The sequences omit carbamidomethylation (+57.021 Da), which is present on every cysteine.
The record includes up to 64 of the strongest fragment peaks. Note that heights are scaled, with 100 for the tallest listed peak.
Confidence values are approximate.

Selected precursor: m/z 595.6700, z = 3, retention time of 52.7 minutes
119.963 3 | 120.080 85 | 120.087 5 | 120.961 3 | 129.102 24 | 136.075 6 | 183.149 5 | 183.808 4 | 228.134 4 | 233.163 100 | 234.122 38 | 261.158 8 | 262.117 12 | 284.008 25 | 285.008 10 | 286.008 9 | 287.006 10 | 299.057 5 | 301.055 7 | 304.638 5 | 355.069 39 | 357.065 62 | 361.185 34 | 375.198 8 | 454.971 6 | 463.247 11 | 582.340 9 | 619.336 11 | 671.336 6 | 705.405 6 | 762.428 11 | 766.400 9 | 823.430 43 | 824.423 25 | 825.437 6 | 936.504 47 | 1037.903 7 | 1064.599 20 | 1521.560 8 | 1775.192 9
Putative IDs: {"FINFVVKLGFGVSQTK isolated at M+1": 0.90}
Chemical formula: C86H134N20O21
Matched intensity: 64%
Bonds covered: 9 of 15
Protein match: N-acetylneuraminate lyase (NPL, Q9BXD5)
Residues: 252-267
Measured neutral mass: 1783.988 Da (M+1 peak)
Stretches of unproven order: F1-I2, F4-V5, G11-V12, S13-K16
Fragment ions:
  120.080 imm(F)
  129.102 y1-H2O
  228.134 int(IN)
  233.163 a2
  234.122 int(NF-CO)
  261.158 b2
  262.117 int(NF)
  361.185 int(NFV)
  375.198 b3
  463.247 y4
  582.340 y11++
  619.336 y6
  705.405 y13++
  762.428 y14++
  766.400 y7
  823.430 y8
  936.504 y9
  1064.599 y10

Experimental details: In terms of species, the sample is from Homo sapiens. enzyme=trypsin. The spectra were recorded with HCD fragmentation.